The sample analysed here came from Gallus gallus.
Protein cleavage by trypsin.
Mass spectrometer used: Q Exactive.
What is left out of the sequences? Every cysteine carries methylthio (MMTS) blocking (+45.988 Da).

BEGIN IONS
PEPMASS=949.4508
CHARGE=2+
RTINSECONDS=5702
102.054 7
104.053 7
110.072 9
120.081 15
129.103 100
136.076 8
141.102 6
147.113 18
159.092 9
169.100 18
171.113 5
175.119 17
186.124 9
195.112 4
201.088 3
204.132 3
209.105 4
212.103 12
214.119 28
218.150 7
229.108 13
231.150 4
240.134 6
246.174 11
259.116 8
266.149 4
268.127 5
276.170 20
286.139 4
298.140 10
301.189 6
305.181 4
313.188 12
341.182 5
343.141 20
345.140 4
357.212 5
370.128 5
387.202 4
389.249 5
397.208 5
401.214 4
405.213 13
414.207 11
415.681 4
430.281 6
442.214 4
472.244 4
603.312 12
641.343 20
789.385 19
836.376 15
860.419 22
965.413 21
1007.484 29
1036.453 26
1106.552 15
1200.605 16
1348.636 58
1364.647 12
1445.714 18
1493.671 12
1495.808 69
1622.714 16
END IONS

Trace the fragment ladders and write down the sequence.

The 2+ precursor at m/z 949.4508 corresponds to a neutral mass of 1896.887 Da.

Stepping through the y ions from the C-terminus, beginning from water plus a proton (19.018):
y1 147.113: +128.095 = K
y 603.312: +456.199 = a stretch that the mass alone does not identify
y 789.385: +186.073 = W
y 860.419: +71.034 = A
y 1007.484: +147.065 = F
y 1106.552: +99.068 = V
y 1364.647: +258.095 = maybe E + E
y 1493.671: +129.024 = E
y 1622.714: +129.043 = E
From the final y ion to the whole peptide (MH+): 275.18 = perhaps F + K (order unknown)

b ions in order from the N-terminus, measured from a proton (1.007):
b2 276.170: +275.163 = perhaps F + K (order unknown)
b3 405.213: +129.043 = E

Together the steps give [gap 275.163]EE[gap 258.095]VFAW[gap 456.199]K, with each open stretch written as its mass.

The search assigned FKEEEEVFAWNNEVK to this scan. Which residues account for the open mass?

- FK: calculated 275.163, observed 275.163
- EE: calculated 258.085, observed 258.095
- NNEV: calculated 456.197, observed 456.199
Whole peptide: calculated 1896.889 Da, measured 1896.887.

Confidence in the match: confident
Labelled peaks:
102.054	E immonium
120.081	F immonium
129.103	y1-H2O
147.113	y1
159.092	W immonium
276.170	b2
357.212	y3-H2O
387.202	b3-H2O
405.213	b3
472.244	y4-NH3
603.312	y5
789.385	y6
860.419	y7
1007.484	y8
1106.552	y9
1364.647	y11
1493.671	y12
1622.714	y13